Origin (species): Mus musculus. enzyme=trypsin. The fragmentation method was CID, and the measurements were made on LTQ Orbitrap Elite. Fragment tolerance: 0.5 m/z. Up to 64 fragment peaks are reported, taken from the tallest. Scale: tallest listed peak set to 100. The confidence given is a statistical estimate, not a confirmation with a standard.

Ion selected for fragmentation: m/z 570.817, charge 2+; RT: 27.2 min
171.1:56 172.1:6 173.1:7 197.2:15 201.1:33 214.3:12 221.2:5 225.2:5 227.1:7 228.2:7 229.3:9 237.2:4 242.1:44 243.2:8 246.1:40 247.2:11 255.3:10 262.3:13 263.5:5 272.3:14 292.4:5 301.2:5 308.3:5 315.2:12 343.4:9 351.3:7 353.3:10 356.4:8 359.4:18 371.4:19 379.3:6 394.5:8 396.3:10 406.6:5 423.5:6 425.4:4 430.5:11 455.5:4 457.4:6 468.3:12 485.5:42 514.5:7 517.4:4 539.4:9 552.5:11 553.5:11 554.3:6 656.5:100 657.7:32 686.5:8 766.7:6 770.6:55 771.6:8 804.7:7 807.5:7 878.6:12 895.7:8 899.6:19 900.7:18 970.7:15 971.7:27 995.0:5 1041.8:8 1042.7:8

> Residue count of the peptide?
Number of residues: 11.

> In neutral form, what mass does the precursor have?
The value is 1139.619 Da, the product of (m/z − 1.00728) and 2.

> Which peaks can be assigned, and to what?
y2 (246.1); y3 (359.4); y4 (430.5); y6 (656.5); y7 (770.6); y8 (899.6); y9 (970.7); y10 (1041.8); b2 (171.1); b3 (242.1); b4 (371.4); b5 (485.5); b9 (895.7); y2-H2O (228.2); y2-NH3 (229.3); b4-H2O (353.3); b5-NH3 (468.3); b9-NH3 (878.6); a3 (214.3); a4 (343.4); a5 (457.4); y7 isotope (771.6)

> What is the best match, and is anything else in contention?
VAAENPEAIVK
Confidence in the match: 99%
Lower-ranked matches: none in contention